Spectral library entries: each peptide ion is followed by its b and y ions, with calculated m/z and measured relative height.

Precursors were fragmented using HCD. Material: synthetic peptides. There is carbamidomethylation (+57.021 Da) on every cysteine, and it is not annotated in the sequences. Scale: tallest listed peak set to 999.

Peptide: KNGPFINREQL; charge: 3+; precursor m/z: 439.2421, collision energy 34
BEGIN PEAKS
(132.102 506) "y1"
(260.160 27) "y2"
(300.167 201) "b3"
(386.719 8) "y6^2"
(389.203 40) "y3"
(397.219 206) "b4"
(464.262 43) "b8^2"
(528.783 171) "b9^2"
(537.291 164) "y9^2"
(544.288 895) "b5"
(545.304 452) "y4"
(592.812 84) "b10^2"
(594.312 15) "y10^2"
(657.372 48) "b6"
(659.347 999) "y5"
(772.431 193) "y6"
(919.500 15) "y7"
END PEAKS

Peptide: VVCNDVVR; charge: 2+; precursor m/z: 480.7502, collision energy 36
BEGIN PEAKS
(175.119 221) "y1"
(199.144 110) "b2"
(274.187 89) "y2"
(359.175 9) "b3"
(373.256 257) "y3"
(381.682 27) "y6^2"
(488.283 118) "y4"
(588.245 19) "b5"
(602.326 287) "y5"
(762.356 999) "y6"
(861.425 169) "y7"
END PEAKS

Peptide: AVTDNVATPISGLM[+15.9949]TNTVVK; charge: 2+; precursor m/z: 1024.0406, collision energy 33
BEGIN PEAKS
(147.113 57) "y1"
(171.113 121) "b2"
(246.181 79) "y2"
(272.160 98) "b3"
(345.250 15) "y3"
(387.187 66) "b4"
(446.297 61) "y4"
(501.230 383) "b5"
(560.340 70) "y5"
(600.299 423) "b6"
(661.388 145) "y6"
(671.336 146) "b7"
(688.876 15) "y13^2"
(772.384 117) "b8"
(808.423 96) "y7"
(921.507 54) "y8"
(978.529 176) "y9"
(1065.561 328) "y10"
(1178.645 41) "y11"
(1275.698 999) "y12"
(1376.745 196) "y13"
(1447.782 261) "y14"
(1546.851 22) "y15"
END PEAKS